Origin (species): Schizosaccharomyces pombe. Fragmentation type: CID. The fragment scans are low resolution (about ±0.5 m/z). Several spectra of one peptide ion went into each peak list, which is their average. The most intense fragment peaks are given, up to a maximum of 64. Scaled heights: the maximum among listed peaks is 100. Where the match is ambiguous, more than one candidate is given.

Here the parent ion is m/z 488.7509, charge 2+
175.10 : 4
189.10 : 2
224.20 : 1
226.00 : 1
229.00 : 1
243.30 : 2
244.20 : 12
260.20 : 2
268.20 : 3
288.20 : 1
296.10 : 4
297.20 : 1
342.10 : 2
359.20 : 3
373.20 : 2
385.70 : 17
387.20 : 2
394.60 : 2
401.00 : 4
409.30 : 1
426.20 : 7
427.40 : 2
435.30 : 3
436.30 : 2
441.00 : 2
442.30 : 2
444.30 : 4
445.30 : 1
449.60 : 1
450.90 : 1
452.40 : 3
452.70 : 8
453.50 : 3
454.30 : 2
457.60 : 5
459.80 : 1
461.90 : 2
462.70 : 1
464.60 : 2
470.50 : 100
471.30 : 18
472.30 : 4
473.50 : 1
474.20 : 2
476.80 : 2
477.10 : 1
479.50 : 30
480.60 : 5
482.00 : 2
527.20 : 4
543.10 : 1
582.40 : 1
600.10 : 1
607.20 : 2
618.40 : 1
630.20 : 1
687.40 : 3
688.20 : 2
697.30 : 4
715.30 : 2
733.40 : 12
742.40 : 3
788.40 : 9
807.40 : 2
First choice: TSTGSALDPK
Assignment confidence: confident
Elemental formula: C40H69N11O17 | Calculated mass: 975.4873 Da | Protein match: Protein pxr1 (pxr1, Q9URX9) | Protein positions: 181-190 | Order not fixed by the main ion series: T1-S2, G4-A6, P9-K10
Assigned peaks:
- 479.50: prec-H2O++
- 385.70: y8-H2O++
- 733.40: b8+
- 244.20: y2+
- 788.40: y8+
- 472.30: y4+
- 687.40: y7+
- 359.20: y3+
- 715.30: b8-H2O+
- 342.10: y3-NH3+